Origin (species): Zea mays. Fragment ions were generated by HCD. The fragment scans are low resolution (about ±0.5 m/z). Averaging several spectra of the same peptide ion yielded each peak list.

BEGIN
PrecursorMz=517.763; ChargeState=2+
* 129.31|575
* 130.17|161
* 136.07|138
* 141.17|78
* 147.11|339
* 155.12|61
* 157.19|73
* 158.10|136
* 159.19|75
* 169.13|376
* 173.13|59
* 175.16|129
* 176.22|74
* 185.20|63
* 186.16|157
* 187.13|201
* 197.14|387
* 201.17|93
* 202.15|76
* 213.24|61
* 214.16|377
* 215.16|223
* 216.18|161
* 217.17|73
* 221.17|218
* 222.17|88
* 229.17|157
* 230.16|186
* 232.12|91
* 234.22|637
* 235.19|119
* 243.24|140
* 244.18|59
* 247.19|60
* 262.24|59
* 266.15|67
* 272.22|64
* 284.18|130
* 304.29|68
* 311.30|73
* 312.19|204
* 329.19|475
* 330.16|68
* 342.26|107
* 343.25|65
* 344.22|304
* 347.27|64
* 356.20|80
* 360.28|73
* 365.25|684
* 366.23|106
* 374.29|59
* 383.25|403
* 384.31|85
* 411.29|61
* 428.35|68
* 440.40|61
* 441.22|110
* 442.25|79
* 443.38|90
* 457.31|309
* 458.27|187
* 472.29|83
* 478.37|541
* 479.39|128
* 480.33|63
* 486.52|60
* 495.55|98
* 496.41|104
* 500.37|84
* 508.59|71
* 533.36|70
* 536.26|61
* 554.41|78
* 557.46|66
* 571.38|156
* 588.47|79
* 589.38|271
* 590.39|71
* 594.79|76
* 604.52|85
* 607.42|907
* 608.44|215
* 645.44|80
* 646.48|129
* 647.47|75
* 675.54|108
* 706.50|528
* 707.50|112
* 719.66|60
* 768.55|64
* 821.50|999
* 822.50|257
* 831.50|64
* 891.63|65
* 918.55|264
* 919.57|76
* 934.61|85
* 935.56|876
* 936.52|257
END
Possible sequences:
- VNDVELMSK (0.99)
Mods: none
Theoretical neutral mass: 1033.5114 Da
Share of listed intensity explained: 52%
Order not fixed by the main ion series: none
Labelled peaks: y1 147.11 | y2 234.22 | y3 365.25 | y4 478.37 | y5 607.42 | y5 2+ 304.29 | y6 706.50 | y7 821.50 | y8 935.56 | b2 214.16 | b3 329.19 | b4 428.35 | b5 557.46 | y3-H2O 347.27 | y5-H2O 589.38 | y8-NH3 918.55 | b2-NH3 197.14 | b3-H2O 311.30 | b3-NH3 312.19 | a2 186.16 | y3 isotope 366.23 | y4 isotope 479.39 | y5 isotope 608.44 | y6 isotope 707.50 | y7 isotope 822.50 | y8-NH3 isotope 919.57 | y8 isotope 936.52